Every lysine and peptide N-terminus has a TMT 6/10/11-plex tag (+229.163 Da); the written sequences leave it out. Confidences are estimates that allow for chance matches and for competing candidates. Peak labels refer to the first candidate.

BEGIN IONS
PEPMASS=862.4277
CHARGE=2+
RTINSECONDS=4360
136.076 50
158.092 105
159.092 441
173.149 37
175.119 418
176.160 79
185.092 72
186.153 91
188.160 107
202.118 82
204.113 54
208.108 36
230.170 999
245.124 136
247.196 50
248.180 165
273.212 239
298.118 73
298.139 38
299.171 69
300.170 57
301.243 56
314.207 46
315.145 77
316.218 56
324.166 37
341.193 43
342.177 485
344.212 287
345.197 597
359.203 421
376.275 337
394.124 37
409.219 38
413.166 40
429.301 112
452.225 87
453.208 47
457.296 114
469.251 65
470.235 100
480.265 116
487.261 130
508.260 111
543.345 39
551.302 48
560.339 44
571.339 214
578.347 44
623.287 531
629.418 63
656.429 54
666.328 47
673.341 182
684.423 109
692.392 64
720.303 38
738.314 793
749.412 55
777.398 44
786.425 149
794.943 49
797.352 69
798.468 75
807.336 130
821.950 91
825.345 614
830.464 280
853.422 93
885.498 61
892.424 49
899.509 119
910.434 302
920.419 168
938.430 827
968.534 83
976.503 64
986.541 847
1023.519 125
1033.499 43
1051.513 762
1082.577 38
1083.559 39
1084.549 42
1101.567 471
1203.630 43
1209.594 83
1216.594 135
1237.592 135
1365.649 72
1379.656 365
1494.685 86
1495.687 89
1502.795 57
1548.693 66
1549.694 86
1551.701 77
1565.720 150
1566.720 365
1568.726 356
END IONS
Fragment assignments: 175.12 [y1 +R], 359.20 [y3 +PS], 487.26 [y4 +Q], 673.34 [y5 +W], 786.43 [y6 +L], 899.51 [y7 +L], 986.54 [y8 +S], 1101.57 [y9 +D], 1216.59 [y10 +D], 1379.66 [y11 +Y], 345.20 [b1 +D], 508.26 [b2 +Y], 623.29 [b3 +D], 738.31 [b4 +D], 825.35 [b5 +S], 938.43 [b6 +L], 1051.51 [b7 +L], 1237.59 [b8 +W], 1365.65 [b9 +Q], 158.09 [y1-NH3], 245.12 [y2-NH3], 341.19 [y3-H2O], 342.18 [y3-NH3], 469.25 [y4-H2O], 470.24 [y4-NH3], 968.53 [y8-H2O], 1083.56 [y9-H2O], 1084.55 [y9-NH3], 720.30 [b4-H2O], 807.34 [b5-H2O], 920.42 [b6-H2O], 1033.50 [b7-H2O], 480.27 [a2], 797.35 [a5], 910.43 [a6], 1023.52 [a7], 1209.59 [a8], 853.42 [precursor-H2O^2], 185.09 [PS internal], 300.17 [LW internal], 314.21 [SLL internal], 315.15 [WQ internal], 394.12 [YDD internal], 136.08 [immonium Y], 159.09 [immonium W], 230.17 [whole tag]
Candidates:
* DYDDSLLWQPSR (confidence 0.99)
PTMs: only the fixed ones
Calculated monoisotopic mass: 1722.8416 Da
Precursor error: -0.4 ppm
Matched intensity: 69%
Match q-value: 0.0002
Organism: Drosophila melanogaster
Precursor neutral mass: 1722.841 Da
Order taken from the database: P10-S11

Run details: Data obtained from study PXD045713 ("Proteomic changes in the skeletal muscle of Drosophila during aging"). Sample origin: Drosophila melanogaster. Recorded for this sample: run type: fraction series; strain: w1118; material: thorax (skeletal muscle), male; mixed conditions: age 1 week and 8 weeks; fraction: 9. Digestion of the proteins employed trypsin. How were the spectra acquired? On Orbitrap Fusion, using HCD.